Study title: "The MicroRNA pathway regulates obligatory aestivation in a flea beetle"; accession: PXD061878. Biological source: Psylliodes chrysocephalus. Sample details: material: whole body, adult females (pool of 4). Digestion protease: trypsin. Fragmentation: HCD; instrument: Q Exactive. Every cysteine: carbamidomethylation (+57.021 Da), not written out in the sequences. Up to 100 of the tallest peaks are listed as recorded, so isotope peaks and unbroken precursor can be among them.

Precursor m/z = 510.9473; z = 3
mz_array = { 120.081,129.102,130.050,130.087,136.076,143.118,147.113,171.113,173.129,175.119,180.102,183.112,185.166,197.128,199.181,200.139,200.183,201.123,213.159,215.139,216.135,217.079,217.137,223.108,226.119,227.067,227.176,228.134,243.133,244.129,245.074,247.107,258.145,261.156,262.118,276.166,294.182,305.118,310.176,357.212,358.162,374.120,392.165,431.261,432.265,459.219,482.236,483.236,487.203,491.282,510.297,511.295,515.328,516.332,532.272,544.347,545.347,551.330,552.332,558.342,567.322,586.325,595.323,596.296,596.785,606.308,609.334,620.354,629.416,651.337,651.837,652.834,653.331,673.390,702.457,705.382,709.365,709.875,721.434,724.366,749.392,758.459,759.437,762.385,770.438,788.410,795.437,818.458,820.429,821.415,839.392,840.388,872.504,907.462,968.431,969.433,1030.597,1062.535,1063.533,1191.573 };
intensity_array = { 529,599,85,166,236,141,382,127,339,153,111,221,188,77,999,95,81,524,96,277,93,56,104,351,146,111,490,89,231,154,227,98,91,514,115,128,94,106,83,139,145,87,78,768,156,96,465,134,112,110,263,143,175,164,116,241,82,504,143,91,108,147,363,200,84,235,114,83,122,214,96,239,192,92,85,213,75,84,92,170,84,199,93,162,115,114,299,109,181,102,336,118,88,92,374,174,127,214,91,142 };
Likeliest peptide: ILIEDELVDSKEK [confident, 99%]
Calculated monoisotopic mass: 1529.8189 Da
Share of listed intensity explained: 26%
Bonds covered: 9 of 12
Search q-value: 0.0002
Marked peaks: a_2 = 199.181 | y_1-H2O = 129.102 | b_2 = 227.176 | y_1 = 147.113 | y_11²⁺ = 652.834 | y_5 = 606.308 | y_9 = 1062.535 | y_6 = 705.382 | y_10²⁺ = 596.296 | y_11²⁺ M+1 = 653.331 | y_1-NH3 = 130.087 | internal IED = 358.162 | y_10 = 1191.573 | internal IEDE = 487.203 | y_4 = 491.282 | y_7 = 818.458 | y_2-H2O = 258.145 | y_9 M+1 = 1063.533 | internal EDE = 374.120 | a_2 M+1 = 200.183 | y_12²⁺ = 709.365